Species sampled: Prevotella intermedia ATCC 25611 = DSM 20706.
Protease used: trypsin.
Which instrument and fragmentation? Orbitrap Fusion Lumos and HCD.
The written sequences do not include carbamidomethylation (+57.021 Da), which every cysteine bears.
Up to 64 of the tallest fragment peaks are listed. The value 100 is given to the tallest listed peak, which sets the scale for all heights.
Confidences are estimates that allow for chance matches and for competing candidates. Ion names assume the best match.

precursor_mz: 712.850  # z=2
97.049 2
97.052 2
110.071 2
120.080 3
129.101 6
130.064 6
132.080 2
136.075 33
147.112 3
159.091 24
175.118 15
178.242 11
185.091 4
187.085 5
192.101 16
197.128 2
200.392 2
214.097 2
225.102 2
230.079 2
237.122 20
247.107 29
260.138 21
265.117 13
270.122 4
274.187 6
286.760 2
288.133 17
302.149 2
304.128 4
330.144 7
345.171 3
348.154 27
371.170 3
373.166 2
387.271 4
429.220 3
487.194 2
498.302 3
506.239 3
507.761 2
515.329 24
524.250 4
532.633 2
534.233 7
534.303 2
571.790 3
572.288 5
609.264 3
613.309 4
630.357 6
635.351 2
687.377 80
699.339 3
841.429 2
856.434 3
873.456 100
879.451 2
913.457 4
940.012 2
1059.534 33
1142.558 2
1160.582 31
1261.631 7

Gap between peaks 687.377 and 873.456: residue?
Measured gap 186.079 versus residue mass 186.079: a match to tryptophan (W).

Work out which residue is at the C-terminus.
Arginine, symbol R.

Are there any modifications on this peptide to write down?
No, there is none to report.

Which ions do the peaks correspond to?
136.08 [Y immonium]; 159.09 [W immonium]; 175.12 [y1]; 237.12 [a2]; 247.11 [b2-H2O]; 260.14 [internal TW-CO]; 265.12 [b2]; 270.12 [internal TW-H2O]; 274.19 [y2]; 288.13 [internal TW]; 345.17 [internal WW-CO]; 348.15 [b3-H2O]; 373.17 [internal WW]; 387.27 [y3]; 487.19 [internal WGDQ]; 498.30 [y4-NH3]; 515.33 [y4]; 534.23 [b4-H2O]; 571.79 [y9-H2O++]; 630.36 [y5]; 687.38 [y6]; 856.43 [y7-NH3]; 873.46 [y7]; 1059.53 [y8]; 1160.58 [y9]; 1261.63 [y10]

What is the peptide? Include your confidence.
YTTWWGDQLVR
Probability: 0.99
Alternative assignments: -

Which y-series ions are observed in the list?
y1, y2, y3, y4, y5, y6, y7, y8, y9 and y10.

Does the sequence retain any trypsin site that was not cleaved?
No missed sites.

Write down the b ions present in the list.
b2.

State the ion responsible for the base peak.
m/z 873.456 represents y7, namely the last 7 residues (WGDQLVR), charge 1+.